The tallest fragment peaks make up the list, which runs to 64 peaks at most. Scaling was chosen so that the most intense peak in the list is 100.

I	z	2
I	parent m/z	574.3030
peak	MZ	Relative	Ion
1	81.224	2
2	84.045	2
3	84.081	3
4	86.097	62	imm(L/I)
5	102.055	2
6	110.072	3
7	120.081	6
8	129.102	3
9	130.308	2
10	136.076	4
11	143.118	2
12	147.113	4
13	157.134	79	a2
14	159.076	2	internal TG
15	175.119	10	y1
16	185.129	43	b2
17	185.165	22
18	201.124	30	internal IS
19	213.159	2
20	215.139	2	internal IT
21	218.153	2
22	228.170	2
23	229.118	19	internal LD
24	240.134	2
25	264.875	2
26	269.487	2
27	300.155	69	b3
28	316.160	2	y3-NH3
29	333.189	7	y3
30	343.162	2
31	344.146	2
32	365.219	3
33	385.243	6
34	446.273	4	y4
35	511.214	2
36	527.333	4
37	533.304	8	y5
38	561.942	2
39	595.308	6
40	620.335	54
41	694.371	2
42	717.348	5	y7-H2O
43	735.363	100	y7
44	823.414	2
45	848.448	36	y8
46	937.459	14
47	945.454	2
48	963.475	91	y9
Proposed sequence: ALDISDSITGR
Assignment confidence: 60%
Other contenders: ALIDSDSITGR 15%; anything else 25%
The peaks leave doubt about the order of one residue pair.
Neutral mass: 1146.591 Da

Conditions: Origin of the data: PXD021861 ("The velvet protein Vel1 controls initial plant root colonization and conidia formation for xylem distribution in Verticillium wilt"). The sample comes from Verticillium dahliae JR2. The digesting enzyme was trypsin. The peptides were measured on Q Exactive HF. Where isotope peaks gave a fragment's charge, it was converted to its singly charged m/z.